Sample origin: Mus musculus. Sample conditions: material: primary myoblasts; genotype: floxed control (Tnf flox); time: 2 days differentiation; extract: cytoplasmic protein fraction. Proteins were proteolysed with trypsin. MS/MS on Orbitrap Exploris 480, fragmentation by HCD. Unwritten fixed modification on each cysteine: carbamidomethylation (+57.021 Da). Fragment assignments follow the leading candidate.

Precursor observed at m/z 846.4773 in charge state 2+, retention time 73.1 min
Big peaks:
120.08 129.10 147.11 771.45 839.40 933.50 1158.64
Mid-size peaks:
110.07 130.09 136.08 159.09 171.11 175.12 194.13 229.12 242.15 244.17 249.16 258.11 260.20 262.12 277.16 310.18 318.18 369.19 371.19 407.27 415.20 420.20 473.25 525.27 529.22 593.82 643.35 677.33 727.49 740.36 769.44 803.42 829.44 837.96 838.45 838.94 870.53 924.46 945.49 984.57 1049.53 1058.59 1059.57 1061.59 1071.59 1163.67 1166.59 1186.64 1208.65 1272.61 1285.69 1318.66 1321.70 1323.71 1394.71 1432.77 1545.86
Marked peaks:
120.08	Imm-F
129.10	y(1)-H2O
130.09	y(1)-NH3
136.08	Imm-Y
147.11	y(1)
260.20	y(2)
371.19	int. EQL
407.27	y(3)
473.25	b(8)++
593.82	b(10)++
643.35	b(11)++
837.96	precursor-NH3++
945.49	b(8)
1058.59	b(9)
1158.64	a(10)
1186.64	b(10)
1285.69	b(11)
1432.77	b(12)
1545.86	b(13)
Interpretation: GTRPEQLYIQVFLK
Reliability: probable, 90%
Mods: none; Molecular formula: C79H126N20O21; Share of listed intensity explained: 35%; Backbone bonds with an ion: 6 of 13; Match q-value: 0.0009; From protein: ER membrane protein complex subunit 1 (Emc1, Q8C7X2); Protein positions: 400-413; Observed mass: 1690.940 Da; Residues whose order the peaks leave open: G1-Y8